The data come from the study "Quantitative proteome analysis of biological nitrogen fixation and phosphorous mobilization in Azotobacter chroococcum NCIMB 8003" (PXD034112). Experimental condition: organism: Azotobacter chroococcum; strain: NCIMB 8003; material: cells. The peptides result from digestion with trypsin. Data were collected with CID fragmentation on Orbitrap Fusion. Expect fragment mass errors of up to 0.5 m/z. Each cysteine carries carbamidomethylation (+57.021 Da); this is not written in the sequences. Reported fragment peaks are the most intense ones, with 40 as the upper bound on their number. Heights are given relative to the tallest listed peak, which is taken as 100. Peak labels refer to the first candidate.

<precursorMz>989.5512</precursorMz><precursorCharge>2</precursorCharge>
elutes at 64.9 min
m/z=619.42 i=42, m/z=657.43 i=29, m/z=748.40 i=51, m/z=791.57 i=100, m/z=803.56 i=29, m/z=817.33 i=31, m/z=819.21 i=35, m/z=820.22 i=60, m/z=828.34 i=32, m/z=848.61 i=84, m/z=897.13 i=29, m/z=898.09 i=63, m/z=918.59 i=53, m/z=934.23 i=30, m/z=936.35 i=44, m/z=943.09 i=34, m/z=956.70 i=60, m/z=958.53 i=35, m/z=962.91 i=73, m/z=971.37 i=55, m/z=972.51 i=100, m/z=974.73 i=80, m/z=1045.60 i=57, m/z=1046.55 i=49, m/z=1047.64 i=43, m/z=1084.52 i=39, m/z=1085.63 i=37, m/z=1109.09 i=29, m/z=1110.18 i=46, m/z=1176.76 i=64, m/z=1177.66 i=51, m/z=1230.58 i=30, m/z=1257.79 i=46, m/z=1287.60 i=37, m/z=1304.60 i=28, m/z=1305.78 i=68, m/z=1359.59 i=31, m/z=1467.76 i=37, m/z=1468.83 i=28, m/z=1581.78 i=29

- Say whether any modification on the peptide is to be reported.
  No modifications to list.

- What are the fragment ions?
  y6 at 619.42; y7 at 748.40; y9 at 974.73; y10 at 1045.60; y11 at 1176.76; y12 at 1304.60; y13 at 1467.76; y14 at 1581.78; y14^2 at 791.57; b11 at 1230.58; b6-NH3 at 657.43; y11 M+1 at 1177.66; y13 M+1 at 1468.83

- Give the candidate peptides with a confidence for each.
  1. IAVLNYQMALLESDAAKK (near certain, 99%)

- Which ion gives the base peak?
  m/z: 791.57 | Ion: y14^2 | Description: the last 14 residues (NYQMALLESDAAKK), charge 2+

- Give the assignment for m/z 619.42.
  At m/z 619.42: y6, corresponding to the last 6 residues (SDAAKK), charge 1+.

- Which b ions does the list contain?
  b11.

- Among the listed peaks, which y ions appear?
  y6, y7, y9, y10, y11, y12, y13 and y14.